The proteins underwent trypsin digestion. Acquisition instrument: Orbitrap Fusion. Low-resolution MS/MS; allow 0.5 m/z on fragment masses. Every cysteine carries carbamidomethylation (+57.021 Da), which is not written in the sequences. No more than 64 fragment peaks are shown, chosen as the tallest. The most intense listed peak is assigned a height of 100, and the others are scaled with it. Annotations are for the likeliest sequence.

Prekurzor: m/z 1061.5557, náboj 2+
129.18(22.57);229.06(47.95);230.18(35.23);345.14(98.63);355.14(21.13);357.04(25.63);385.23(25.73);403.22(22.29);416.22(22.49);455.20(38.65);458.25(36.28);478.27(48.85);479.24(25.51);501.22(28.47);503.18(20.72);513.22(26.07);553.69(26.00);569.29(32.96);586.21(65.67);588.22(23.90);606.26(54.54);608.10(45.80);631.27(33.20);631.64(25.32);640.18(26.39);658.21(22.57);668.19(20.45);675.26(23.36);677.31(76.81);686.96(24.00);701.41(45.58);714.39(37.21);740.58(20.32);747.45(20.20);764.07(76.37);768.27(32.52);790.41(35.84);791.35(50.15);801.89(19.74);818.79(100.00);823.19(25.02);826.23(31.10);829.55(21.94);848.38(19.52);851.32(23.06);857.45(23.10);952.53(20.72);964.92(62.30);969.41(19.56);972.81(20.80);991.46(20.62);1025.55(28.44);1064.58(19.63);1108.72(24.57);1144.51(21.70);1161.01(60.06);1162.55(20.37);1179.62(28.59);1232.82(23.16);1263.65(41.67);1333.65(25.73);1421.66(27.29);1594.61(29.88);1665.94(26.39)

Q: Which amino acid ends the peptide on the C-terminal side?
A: That is lysine (K).

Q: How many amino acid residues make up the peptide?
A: Residues: 21.

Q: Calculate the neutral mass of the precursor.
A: Applying (m/z − 1.00728) × 2 yields 2121.097 Da.

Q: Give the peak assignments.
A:
- y4, 478.27
- y5, 606.26
- y6, 677.31
- y7, 790.41
- y11, 1162.55
- y12, 1263.65
- y14, 1421.66
- b3, 345.14
- b4, 458.25
- b6, 586.21
- b7, 701.41
- y5-H2O, 588.22
- y11-H2O, 1144.51
- b6-NH3, 569.29
- a5, 501.22

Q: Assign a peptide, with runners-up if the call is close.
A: TKDIAGDGTTTATVLAQSMIK - 0.99

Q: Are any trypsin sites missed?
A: Missed after K2; count 1.

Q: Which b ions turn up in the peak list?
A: b3, b4, b6 and b7.

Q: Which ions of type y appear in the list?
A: y4, y5, y6, y7, y11, y12 and y14.

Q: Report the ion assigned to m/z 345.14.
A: The ion observed at m/z 345.14 is b3. It represents the first 3 residues (TKD), charge 1+.